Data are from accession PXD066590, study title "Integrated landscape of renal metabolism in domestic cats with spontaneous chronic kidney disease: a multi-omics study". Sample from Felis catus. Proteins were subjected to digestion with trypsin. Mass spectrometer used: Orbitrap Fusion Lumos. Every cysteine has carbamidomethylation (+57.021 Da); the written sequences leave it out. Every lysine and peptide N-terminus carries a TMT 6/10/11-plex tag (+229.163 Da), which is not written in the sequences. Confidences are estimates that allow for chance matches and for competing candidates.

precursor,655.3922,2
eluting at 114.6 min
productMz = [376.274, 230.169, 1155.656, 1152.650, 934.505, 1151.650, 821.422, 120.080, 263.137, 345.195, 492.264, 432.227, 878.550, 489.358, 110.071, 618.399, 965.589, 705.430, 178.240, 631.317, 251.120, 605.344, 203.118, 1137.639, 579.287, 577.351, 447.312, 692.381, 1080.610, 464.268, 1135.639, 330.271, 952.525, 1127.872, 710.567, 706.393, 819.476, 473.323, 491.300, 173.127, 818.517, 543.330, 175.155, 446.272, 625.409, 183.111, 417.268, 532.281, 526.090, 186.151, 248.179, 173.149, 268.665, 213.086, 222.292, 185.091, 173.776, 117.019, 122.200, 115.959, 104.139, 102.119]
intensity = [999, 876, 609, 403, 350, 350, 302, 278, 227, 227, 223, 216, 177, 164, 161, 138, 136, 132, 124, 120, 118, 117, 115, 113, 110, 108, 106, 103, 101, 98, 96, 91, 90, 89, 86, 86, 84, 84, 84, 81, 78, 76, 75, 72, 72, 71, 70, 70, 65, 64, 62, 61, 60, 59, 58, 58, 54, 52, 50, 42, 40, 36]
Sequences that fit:
- DFLSEIK (prob. 80%)
- DFITLDK (prob. 20%)
Peak annotations (top candidate):
m/z 120.08: immonium F
m/z 230.17: cleaved tag
m/z 345.20: b1
m/z 376.27: y1
m/z 464.27: a2
m/z 489.36: y2
m/z 492.26: b2
m/z 577.35: a3
m/z 605.34: b3
m/z 618.40: y3
m/z 692.38: b4
m/z 705.43: y4
m/z 818.52: y5
m/z 821.42: b5
m/z 934.51: b6
m/z 965.59: y6